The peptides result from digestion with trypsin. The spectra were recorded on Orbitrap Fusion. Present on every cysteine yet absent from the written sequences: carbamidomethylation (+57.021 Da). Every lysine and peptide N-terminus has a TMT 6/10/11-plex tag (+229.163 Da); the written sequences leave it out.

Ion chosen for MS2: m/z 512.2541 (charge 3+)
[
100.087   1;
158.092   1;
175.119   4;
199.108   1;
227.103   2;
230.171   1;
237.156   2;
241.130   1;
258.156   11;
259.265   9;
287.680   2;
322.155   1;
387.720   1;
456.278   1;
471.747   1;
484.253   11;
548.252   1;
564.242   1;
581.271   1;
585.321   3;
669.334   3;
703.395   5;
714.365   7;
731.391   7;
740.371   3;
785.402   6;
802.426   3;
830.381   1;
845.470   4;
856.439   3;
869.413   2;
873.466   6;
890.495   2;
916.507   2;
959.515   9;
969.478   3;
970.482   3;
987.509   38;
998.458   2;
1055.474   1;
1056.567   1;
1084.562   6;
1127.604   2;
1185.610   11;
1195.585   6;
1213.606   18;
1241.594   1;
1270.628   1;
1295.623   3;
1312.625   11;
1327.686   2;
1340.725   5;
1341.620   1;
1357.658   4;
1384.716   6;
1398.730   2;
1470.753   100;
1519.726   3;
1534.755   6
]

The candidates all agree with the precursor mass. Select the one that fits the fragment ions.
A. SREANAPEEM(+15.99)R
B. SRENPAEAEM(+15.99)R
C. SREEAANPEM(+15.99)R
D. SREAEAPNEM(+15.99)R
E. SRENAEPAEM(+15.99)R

It is C, SREEAANPEM(+15.99)R. b and y ions matched: 5 for A, 5 for B, 10 for C, 7 for D and 5 for E.

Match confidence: 99%
Peaks accounted for: {"987.509": "b7", "1213.606": "b9", "1185.610": "a9", "258.156": "y2-CH4SO", "484.253": "y4-CH4SO", "959.515": "a7", "714.365": "b4-NH3", "731.391": "b4", "873.466": "b6", "1534.755": "prec", "785.402": "b5-NH3", "1084.562": "b8", "1195.585": "b9-H2O", "703.395": "a4", "175.119": "y1", "845.470": "a6", "970.482": "b7-NH3", "740.371": "y7-CH4SO", "669.334": "y6-CH4SO", "856.439": "b6-NH3", "802.426": "b5", "585.321": "b3-NH3", "237.156": "b2²⁺", "998.458": "y9-CH4SO", "869.413": "y8-CH4SO", "158.092": "y1-NH3", "230.171": "cleaved tag", "548.252": "y4", "456.278": "b2-NH3", "1056.567": "a8", "322.155": "y2"}